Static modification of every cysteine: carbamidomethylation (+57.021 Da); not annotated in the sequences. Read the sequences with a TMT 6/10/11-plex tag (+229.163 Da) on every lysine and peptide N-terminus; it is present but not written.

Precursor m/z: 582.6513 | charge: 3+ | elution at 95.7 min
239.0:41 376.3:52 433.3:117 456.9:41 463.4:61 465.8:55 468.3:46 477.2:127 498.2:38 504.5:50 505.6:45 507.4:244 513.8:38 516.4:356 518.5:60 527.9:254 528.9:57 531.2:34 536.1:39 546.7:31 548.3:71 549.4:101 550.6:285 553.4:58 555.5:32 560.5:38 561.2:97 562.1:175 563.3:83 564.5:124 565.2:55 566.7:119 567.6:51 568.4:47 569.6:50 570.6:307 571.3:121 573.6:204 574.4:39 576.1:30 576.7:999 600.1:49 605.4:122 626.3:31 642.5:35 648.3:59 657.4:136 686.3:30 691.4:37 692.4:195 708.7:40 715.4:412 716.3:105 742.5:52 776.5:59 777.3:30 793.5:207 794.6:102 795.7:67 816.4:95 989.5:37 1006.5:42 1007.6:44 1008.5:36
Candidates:
  TLGVDTHTSGDGK, confident
Modifications: only the fixed ones; Molecular formula: C68[13C]8H126N18[15N]2O26; Calculated monoisotopic mass: 1744.9361 Da; Precursor mass error: -2.3 ppm; Protein match: Apolipoprotein B-100 (Apob, Q7TMA5); Organism: Rattus norvegicus; Measured neutral mass: 1744.932 Da; Residues the ladder does not order: T1-V4
Ions assigned: y1 (376.3), y2 (433.3), y3 (548.3), y4 (605.4), y5 (692.4), y6 (793.5), y7(2+) (465.8), y8(2+) (516.4), y9(2+) (573.6), b5 (715.4), b6 (816.4), b7(2+) (477.2), b8(2+) (527.9), b9(2+) (571.3), b11(2+) (657.4), y8-18(2+) (507.4), precursor-18(3+) (576.7), b5 13C (716.3), y6 13C (794.6)

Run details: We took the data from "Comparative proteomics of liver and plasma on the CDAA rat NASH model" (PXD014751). The sample derives from Rattus norvegicus. Experimental condition: strain: Han Wistar (RjHan:WI); time: 12 weeks on diet; diet: CDAA and CSAA animals mixed in one TMT plex. The enzyme used for digestion was trypsin. MS instrument: Orbitrap Fusion Lumos | fragmentation: CID. Low-resolution MS/MS; allow 0.5 m/z on fragment masses.